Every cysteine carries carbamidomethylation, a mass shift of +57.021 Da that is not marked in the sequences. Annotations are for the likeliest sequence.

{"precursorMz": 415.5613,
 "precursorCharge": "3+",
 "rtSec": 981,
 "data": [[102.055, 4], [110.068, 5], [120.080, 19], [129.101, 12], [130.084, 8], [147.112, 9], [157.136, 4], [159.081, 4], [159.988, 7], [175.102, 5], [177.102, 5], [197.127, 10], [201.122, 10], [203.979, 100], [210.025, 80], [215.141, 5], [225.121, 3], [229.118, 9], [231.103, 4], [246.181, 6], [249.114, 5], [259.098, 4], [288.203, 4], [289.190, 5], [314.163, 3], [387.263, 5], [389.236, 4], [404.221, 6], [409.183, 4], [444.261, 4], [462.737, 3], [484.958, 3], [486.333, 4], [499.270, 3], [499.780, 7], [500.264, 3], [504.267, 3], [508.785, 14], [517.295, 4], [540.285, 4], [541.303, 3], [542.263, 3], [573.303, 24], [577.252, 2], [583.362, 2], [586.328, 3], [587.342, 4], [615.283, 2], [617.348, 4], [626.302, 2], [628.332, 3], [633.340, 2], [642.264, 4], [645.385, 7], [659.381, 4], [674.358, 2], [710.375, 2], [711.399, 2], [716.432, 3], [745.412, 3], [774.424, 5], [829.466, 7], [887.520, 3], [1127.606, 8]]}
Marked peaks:
147.112	y1
289.190	y3
404.221	y4
517.295	y5
645.385	y6
774.424	y7
887.520	y8
444.261	y8^2
508.785	y9^2
573.303	y10^2
229.118	b2
129.101	y1-H2O
130.084	y1-NH3
500.264	y5-NH3
499.780	y9-H2O^2
1127.606	y10-H2O
710.375	b6-H2O
201.122	a2
102.055	immonium E
Top candidate: VEEIEKIDAAK (very high)
Molecular formula: C54H93N13O20
Monoisotopic mass: 1243.6660 Da
Error: -3.1 ppm
Matched intensity: 29%
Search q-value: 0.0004

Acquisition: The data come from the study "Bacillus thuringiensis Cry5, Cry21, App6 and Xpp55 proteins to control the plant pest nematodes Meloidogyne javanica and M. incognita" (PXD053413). Species of origin: Bacillus thuringiensis. The protease here was trypsin. Acquired on TripleTOF 6600.